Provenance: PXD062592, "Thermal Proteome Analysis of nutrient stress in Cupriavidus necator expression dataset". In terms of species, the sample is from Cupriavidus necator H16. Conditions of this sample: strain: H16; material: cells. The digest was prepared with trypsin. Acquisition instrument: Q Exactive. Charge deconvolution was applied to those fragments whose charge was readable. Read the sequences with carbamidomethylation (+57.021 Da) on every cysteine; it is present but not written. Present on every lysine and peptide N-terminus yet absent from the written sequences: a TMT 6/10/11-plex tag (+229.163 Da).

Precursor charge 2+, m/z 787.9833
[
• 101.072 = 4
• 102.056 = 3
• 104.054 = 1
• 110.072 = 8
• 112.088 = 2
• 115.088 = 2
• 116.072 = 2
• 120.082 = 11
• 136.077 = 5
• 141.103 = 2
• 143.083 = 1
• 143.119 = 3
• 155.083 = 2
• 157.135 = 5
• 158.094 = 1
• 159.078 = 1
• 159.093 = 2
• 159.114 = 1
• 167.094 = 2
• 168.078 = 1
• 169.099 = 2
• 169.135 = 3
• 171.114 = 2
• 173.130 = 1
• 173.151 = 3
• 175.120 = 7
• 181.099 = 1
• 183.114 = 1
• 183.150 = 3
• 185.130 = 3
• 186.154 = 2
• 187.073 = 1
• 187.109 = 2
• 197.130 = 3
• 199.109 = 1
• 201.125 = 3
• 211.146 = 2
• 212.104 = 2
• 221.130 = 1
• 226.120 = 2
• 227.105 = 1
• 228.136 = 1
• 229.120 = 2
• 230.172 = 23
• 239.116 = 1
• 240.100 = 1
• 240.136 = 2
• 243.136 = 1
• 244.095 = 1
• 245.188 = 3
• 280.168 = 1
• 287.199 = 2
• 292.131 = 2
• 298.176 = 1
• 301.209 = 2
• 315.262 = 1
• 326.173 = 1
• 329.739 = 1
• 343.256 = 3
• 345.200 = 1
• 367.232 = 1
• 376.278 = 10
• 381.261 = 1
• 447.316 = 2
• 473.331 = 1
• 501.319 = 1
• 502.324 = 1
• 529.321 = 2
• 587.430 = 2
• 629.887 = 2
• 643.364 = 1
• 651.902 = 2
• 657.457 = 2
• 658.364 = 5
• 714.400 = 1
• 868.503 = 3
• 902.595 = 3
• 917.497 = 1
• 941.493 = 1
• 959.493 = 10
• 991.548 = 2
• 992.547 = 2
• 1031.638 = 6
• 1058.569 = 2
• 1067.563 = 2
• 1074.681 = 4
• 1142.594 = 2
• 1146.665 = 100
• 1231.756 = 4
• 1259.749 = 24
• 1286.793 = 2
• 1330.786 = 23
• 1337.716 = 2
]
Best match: KAMLEDIAIL
Certainty: 0.98
Chemical formula: C66[13C]8H129N13[15N]2O19S
Calculated monoisotopic mass: 1573.9519 Da
Mass error: +0.1 ppm
Share of listed intensity explained: 54%
Bond coverage: 7 of 9
From protein: Chaperonin GroEL (groEL, Q0KDR7)
Position in protein: 286-295
Observed mass: 1573.952 Da
Order taken from the database: M3-L4
Ion assignments:
mz,ion
102.056,immonium E
104.054,immonium M
157.135,internal IA-CO
185.130,internal IA
201.125,internal DI-CO
229.120,internal DI
230.172,cleaved tag
243.136,internal LE
245.188,y2
587.430,b1
902.595,b4
917.497,y8
1031.638,b5
1146.665,b6
1231.756,a7
1259.749,b7
1330.786,b8